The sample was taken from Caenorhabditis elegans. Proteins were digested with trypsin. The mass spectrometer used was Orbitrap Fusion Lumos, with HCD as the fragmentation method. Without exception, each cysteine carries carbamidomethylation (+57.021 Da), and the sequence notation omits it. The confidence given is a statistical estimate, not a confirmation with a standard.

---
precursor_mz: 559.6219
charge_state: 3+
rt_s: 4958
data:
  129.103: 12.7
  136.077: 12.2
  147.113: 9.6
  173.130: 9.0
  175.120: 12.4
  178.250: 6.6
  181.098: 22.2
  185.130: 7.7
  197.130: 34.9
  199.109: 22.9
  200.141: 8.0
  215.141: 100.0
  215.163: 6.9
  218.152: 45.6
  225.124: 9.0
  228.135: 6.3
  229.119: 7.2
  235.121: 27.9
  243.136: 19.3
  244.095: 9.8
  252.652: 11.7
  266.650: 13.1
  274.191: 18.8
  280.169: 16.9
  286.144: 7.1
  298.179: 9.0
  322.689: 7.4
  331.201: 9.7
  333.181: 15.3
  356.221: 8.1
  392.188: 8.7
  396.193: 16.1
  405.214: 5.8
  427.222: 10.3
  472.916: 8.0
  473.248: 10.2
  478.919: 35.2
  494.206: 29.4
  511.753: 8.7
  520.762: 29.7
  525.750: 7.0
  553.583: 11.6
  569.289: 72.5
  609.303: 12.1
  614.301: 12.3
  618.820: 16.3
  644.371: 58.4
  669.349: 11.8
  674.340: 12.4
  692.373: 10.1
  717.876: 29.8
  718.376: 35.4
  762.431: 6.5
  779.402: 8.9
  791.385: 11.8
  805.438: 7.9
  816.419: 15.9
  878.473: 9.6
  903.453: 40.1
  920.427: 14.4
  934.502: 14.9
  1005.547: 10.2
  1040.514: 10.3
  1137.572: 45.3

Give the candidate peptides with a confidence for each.
ELPTVPHSGDPTIDAK, 0.99

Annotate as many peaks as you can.
y1-H2O 129.10
y1 147.11
int(PT-H2O) 181.10
int(VP) 197.13
int(PT) 199.11
y2-H2O 200.14
a2 215.14
y2 218.15
b2-H2O 225.12
int(PH) 235.12
b2 243.14
int(PTV-H2O) 280.17
int(PTV) 298.18
y6^2+ 322.69
y3 333.18
int(DPTI) 427.22
y14^3+ 478.92
int(PHSGD) 494.21
y10-H2O^2+ 511.75
y10^2+ 520.76
y11^2+ 569.29
y12^2+ 618.82
y6 644.37
y13^2+ 669.35
y14^2+ 717.88
y14^2+ iso1 718.38
y8 816.42
y9 903.45
y10 1040.51
y11 1137.57